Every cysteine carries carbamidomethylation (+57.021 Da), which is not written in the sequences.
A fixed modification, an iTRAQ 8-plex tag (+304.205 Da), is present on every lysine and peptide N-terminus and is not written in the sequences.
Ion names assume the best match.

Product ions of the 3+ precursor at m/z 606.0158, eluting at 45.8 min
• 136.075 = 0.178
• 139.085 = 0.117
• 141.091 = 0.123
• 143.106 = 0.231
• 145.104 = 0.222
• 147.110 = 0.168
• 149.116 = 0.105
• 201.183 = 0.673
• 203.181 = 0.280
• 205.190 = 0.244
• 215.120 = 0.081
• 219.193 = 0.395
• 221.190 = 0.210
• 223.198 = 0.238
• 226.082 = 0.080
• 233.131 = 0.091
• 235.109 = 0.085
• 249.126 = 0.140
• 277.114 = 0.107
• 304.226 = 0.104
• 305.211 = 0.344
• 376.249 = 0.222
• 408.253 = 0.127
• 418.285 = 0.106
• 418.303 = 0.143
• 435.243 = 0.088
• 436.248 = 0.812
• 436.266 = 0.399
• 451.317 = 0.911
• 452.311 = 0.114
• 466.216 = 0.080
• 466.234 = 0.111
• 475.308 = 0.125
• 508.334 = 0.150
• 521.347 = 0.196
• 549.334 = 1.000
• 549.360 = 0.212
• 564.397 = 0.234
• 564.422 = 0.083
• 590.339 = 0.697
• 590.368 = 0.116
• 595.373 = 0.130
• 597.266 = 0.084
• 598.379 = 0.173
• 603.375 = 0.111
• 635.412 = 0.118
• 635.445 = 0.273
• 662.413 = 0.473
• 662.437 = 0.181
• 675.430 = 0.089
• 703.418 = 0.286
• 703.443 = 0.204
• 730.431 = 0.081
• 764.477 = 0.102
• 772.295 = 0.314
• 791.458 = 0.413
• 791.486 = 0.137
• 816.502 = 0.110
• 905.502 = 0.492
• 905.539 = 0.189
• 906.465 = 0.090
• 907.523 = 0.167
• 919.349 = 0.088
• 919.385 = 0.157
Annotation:
ion	m/z
y1 +K	451.317
y2 +L	564.397
y3 +A	635.445
y4 +E	764.477
b1 +M	436.248
b2 +I	549.334
b3 +I	662.413
b4 +E	791.458
b5 +N	905.502
a1	408.253
a2	521.347
cleaved tag	305.211
Proposed sequence: MIIENFEALK, confident
Mods: only the fixed ones | Elemental formula: C69[13C]14H138N18[15N]2O22S | Mass error: -9.3 ppm | Bonds covered: 9 of 9 | Organism: Felis catus | Observed mass: 1815.026 Da | Stretches of unproven order: none

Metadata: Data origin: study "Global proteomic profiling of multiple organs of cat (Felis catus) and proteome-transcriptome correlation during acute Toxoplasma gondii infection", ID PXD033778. Species sampled: Felis catus. The peptides result from digestion with trypsin. Acquisition instrument: TripleTOF 5600.